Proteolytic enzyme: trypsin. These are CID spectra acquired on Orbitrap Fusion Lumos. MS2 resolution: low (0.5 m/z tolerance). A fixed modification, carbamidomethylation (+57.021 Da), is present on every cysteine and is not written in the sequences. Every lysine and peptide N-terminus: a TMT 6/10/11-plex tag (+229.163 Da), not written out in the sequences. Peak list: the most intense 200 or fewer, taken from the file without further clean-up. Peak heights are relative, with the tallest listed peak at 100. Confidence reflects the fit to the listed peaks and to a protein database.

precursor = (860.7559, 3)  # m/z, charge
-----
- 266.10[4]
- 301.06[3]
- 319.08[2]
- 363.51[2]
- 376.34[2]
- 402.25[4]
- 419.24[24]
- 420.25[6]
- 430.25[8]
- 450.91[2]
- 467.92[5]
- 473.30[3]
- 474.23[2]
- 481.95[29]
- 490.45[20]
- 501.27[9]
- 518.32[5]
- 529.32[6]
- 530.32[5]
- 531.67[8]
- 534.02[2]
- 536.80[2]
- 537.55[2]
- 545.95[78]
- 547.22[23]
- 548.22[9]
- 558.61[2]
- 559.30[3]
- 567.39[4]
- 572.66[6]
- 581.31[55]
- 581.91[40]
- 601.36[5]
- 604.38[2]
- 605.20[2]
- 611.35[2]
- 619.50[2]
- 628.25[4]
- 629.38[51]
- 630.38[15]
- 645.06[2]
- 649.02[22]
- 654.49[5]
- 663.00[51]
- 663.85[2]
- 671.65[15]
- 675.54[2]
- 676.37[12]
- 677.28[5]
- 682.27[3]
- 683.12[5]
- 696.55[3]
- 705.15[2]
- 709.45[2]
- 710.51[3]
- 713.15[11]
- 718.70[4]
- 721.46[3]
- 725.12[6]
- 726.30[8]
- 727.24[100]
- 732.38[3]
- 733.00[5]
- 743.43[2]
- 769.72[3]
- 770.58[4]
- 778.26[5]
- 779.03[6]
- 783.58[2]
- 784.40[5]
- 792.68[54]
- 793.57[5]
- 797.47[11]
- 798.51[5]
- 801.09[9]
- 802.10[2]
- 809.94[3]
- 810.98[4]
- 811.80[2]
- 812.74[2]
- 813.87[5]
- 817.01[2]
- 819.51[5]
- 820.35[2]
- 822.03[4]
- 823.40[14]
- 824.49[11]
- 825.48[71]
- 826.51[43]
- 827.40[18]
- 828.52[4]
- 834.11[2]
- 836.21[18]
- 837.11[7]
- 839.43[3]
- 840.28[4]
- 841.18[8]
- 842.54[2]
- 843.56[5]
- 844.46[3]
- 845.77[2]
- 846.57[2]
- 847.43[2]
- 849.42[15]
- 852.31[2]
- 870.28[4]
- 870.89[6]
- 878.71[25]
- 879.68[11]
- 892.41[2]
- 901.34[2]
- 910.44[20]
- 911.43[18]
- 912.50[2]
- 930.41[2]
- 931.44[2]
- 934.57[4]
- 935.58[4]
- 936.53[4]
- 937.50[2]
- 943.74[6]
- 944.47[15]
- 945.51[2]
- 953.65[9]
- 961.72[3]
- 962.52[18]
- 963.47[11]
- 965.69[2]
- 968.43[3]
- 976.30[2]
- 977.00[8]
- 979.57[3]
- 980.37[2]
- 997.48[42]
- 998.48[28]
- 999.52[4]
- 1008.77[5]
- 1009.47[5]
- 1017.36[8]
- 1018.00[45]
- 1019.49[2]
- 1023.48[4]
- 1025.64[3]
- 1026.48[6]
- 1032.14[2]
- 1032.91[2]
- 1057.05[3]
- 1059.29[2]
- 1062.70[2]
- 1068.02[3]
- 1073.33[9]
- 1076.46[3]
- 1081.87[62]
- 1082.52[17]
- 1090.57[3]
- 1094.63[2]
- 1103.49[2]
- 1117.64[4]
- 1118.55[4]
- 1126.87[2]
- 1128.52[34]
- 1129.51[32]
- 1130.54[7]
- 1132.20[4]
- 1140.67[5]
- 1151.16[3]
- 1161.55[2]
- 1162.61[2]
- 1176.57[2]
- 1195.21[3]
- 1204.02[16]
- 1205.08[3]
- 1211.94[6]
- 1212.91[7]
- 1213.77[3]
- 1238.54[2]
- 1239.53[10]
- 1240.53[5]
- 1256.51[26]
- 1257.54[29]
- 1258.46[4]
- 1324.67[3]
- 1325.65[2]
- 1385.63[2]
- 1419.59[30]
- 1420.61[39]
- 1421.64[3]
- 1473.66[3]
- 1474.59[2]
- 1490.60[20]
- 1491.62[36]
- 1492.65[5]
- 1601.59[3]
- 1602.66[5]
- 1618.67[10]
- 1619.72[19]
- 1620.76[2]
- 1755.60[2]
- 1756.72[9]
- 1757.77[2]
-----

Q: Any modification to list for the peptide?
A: Modifications to report: none.

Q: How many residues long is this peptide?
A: Peptide length = 20 residues.

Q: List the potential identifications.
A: AEAQPVHQAYQMSSFEQPFR
Confidence in the match: 99%

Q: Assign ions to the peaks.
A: 419.24: y3, 420.25: y3 iso1, 430.25: b2, 473.30: a3, 481.95: b7++, 501.27: b3, 529.32: y4-H2O, 545.95: b8++, 547.22: y4, 548.22: y4 iso1, 581.31: b9++, 629.38: b4, 630.38: b4 iso1, 663.00: b10++, 676.37: y5, 677.28: y5 iso1, 726.30: b5, 727.24: b11++, 792.68: b12++, 797.47: a6, 801.09: y13-H2O++, 809.94: y13++, 823.40: y6, 825.48: b6, 826.51: b6 iso1, 836.21: b13++, 878.71: y14++, 892.41: y7-H2O, 910.44: y7, 962.52: b7, 963.47: b7 iso1, 997.48: y8, 998.48: y8 iso1, 1017.36: b16++, 1081.87: b17++, 1090.57: b8, 1128.52: y9, 1140.67: y19++, 1204.02: b19++, 1239.53: y10-NH3, 1240.53: y10-NH3 iso1, 1256.51: y10, 1324.67: b10, 1325.65: b10 iso1, 1419.59: y11, 1490.60: y12, 1618.67: y13